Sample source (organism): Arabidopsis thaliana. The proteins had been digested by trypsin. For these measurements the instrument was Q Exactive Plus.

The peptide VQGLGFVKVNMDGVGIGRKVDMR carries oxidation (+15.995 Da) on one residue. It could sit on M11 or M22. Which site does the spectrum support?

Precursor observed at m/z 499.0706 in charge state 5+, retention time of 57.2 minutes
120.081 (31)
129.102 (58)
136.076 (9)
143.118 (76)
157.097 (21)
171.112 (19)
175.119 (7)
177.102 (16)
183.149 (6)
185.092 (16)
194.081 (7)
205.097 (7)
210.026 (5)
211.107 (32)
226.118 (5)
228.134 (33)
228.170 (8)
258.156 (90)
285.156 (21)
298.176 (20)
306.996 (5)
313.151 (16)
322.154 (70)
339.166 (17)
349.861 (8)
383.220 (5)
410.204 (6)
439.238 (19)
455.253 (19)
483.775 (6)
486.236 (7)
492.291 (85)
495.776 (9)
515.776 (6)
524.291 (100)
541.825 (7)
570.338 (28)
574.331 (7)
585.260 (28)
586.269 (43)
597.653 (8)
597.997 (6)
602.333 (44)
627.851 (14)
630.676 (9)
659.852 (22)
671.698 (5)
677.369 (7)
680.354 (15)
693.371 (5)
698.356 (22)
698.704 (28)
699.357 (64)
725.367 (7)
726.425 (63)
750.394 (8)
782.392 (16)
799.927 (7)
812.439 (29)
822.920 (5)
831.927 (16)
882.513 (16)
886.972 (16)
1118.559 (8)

Site assignment: M22 (VQGLGFVKVNMDGVGIGRKVDM(+15.99)R). What is seen for y(2) at 322.154, y(9) 2+ at 524.291 and y(12) 2+ at 659.852 fits M22 and does not fit M11.

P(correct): 0.99
Assigned peaks: y(9) 2+ at 524.291, y(2)-CH4SO at 258.156, y(9)-CH4SO 2+ at 492.291, y(2) at 322.154, b(6) at 602.333, b(2) at 228.134, b(2)-NH3 at 211.107, immonium F at 120.081, y(19) 3+ at 698.704, y(12) 2+ at 659.852, b(3) at 285.156, y(7) 2+ at 439.238, b(5) at 455.253, y(15) 2+ at 831.927, y(16)-H2O 2+ at 886.972, y(14) 2+ at 782.392, y(12)-CH4SO 2+ at 627.851, y(8) 2+ at 495.776, y(17) 3+ at 630.676, y(16) 3+ at 597.653, y(14)-CH4SO 2+ at 750.394, y(9) 3+ at 349.861, y(13) 2+ at 725.367, y(15)-CH4SO 2+ at 799.927, y(1) at 175.119, y(9)-NH3 2+ at 515.776, y(15)-H2O 2+ at 822.920, y(13)-CH4SO 2+ at 693.371